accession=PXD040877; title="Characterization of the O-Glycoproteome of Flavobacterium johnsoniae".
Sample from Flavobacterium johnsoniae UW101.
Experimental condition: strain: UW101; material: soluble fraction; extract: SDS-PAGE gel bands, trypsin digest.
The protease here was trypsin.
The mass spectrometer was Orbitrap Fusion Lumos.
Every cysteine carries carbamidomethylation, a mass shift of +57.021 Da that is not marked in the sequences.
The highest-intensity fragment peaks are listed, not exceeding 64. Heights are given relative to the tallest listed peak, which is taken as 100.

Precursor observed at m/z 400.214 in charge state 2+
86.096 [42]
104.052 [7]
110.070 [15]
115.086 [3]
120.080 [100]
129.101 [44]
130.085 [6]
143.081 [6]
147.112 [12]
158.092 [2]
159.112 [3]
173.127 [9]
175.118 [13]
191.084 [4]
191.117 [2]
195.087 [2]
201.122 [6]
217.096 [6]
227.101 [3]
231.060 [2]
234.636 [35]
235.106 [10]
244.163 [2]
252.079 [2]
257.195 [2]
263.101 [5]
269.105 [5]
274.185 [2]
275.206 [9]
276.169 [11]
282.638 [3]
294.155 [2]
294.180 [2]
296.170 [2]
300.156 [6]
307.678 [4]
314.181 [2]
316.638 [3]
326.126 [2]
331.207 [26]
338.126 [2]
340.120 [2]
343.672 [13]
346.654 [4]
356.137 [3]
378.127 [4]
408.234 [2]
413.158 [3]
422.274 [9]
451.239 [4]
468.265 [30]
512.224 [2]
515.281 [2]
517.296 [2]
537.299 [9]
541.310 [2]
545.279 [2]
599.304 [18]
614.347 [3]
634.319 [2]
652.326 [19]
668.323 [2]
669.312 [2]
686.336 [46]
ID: ISMHGVR, confident
Modified residues: none; Monoisotopic mass: 798.4170 Da; Intensity explained: 49%; Cleavages seen: 6 of 6; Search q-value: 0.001; Protein: ATP binding protein (Fjoh_2929, A5FFR4); Species: Flavobacterium johnsoniae; Neutral mass: 798.413 Da; Stretches of unproven order: none
Fragment matches: 86.096 -> imm L/I; 104.052 -> imm M; 110.070 -> imm H; 158.092 -> y1-17; 173.127 -> a2; 175.118 -> y1; 195.087 -> internal HG; 201.122 -> b2; 234.636 -> y4^2; 269.105 -> internal MH; 274.185 -> y2; 294.155 -> internal HGV; 300.156 -> y5^2; 314.181 -> y3-17; 326.126 -> internal MHG; 331.207 -> y3; 338.126 -> internal SMH-18; 343.672 -> y6^2; 356.137 -> internal SMH; 413.158 -> internal SMHG; 451.239 -> y4-17; 468.265 -> y4; 599.304 -> y5; 668.323 -> y6-18; 669.312 -> y6-17; 686.336 -> y6